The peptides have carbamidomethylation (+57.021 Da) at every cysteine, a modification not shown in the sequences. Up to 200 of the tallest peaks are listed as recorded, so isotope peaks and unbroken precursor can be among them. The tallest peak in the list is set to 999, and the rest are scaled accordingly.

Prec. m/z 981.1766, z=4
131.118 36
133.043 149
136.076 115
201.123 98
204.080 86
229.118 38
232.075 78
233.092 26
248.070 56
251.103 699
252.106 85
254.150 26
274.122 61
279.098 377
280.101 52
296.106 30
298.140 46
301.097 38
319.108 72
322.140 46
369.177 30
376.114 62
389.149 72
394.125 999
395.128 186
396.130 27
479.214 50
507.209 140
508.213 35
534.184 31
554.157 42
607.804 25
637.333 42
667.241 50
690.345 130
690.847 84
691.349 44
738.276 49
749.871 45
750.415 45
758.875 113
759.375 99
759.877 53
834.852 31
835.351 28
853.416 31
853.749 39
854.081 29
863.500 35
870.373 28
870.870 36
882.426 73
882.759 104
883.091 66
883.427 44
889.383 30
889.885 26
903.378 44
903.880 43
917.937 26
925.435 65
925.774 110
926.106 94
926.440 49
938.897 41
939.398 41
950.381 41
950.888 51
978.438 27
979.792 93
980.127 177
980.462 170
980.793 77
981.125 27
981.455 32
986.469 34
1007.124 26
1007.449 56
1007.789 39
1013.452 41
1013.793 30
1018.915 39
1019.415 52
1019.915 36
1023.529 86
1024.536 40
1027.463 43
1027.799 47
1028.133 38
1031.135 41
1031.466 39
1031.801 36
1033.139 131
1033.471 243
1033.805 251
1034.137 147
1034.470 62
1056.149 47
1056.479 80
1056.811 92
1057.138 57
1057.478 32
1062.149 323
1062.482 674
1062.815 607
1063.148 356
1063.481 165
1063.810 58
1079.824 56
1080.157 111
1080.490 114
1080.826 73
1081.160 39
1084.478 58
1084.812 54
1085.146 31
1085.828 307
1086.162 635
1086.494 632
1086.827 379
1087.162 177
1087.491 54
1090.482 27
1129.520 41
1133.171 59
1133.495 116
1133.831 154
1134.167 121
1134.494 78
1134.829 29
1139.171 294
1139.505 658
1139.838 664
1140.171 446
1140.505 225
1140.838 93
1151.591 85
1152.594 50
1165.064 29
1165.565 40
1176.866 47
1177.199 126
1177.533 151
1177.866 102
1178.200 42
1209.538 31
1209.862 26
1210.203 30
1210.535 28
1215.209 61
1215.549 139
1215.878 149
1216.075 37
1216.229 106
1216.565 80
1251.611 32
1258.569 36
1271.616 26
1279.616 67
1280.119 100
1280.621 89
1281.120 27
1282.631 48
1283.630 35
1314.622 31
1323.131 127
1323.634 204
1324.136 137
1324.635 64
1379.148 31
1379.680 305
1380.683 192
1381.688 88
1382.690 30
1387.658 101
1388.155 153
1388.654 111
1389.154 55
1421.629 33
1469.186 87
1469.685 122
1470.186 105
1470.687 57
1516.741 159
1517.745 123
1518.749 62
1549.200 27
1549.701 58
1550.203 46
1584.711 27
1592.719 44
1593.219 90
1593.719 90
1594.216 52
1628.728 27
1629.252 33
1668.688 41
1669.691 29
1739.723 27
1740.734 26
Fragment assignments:
637.333 y5
750.415 y6
863.500 y7
1023.529 y8
1151.591 y9
1282.631 y10
1379.680 y11
690.345 y11++
1516.741 y12
758.875 y12++
1165.064 y19++
1279.616 y22++
853.416 y22+++
1323.131 y23++
882.426 y23+++
1387.658 y24++
925.435 y24+++
1469.186 y25++
1549.200 y26++
1033.139 y26+++
1592.719 y27++
1062.149 y27+++
1085.828 y28+++
1139.171 y29+++
1176.866 y30+++
1215.209 y31+++
279.098 b2
394.125 b3
507.209 b4
667.241 b5
738.276 b6
749.871 y12-H2O++
1314.622 y23-NH3++
1379.148 y24-NH3++
376.114 b3-H2O
251.103 a2
479.214 a4
201.123 int DL-CO
204.080 int CA-CO
229.118 int DL
232.075 int CA
248.070 int SC
274.122 int LC
301.097 int CAS-H2O
319.108 int CAS
389.149 int DLC
133.043 C(cam) immonium
136.076 Y immonium
252.106 a2 13C
280.101 b2 13C
395.128 b3 13C
396.130 b3 13C2
508.213 b4 13C
690.847 y11++ 13C
691.349 y11++ 13C2
759.375 y12++ 13C
759.877 y12++ 13C2
853.749 y22+++ 13C
854.081 y22+++ 13C2
882.759 y23+++ 13C
883.091 y23+++ 13C2
883.427 y23+++ 13C3
925.774 y24+++ 13C
926.106 y24+++ 13C2
926.440 y24+++ 13C3
1024.536 y8 13C
1033.471 y26+++ 13C
1033.805 y26+++ 13C2
1034.137 y26+++ 13C3
1062.482 y27+++ 13C
1062.815 y27+++ 13C2
1063.148 y27+++ 13C3
1086.162 y28+++ 13C
1086.494 y28+++ 13C2
1086.827 y28+++ 13C3
1139.505 y29+++ 13C
1139.838 y29+++ 13C2
1140.171 y29+++ 13C3
1152.594 y9 13C
1165.565 y19++ 13C
1177.199 y30+++ 13C
1177.533 y30+++ 13C2
1177.866 y30+++ 13C3
1215.549 y31+++ 13C
1215.878 y31+++ 13C2
1280.119 y22++ 13C
1280.621 y22++ 13C2
1281.120 y22++ 13C3
1283.630 y10 13C
1323.634 y23++ 13C
1324.136 y23++ 13C2
1324.635 y23++ 13C3
1380.683 y11 13C
1381.688 y11 13C2
1382.690 y11 13C3
1388.155 y24++ 13C
1388.654 y24++ 13C2
1389.154 y24++ 13C3
1469.685 y25++ 13C
1470.186 y25++ 13C2
1470.687 y25++ 13C3
1517.745 y12 13C
1518.749 y12 13C2
1549.701 y26++ 13C
1550.203 y26++ 13C2
1593.219 y27++ 13C
1593.719 y27++ 13C2
1594.216 y27++ 13C3
Candidate sequences:
- DYDLCASCYESGATTTRHTTDHPMQCILTRVDF (99%)
Modified residues: only the fixed ones; Theoretical neutral mass: 3920.6862 Da; Mass error: -2.3 ppm; Intensity explained: 76%; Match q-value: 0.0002; Measured neutral mass: 3920.677 Da; Order not fixed by the main ion series: D1-Y2, G12-T14, T15-D21, T29-F33

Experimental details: The digestion used Asp-N. The spectra come from Orbitrap Exploris 480, and fragmentation was by HCD.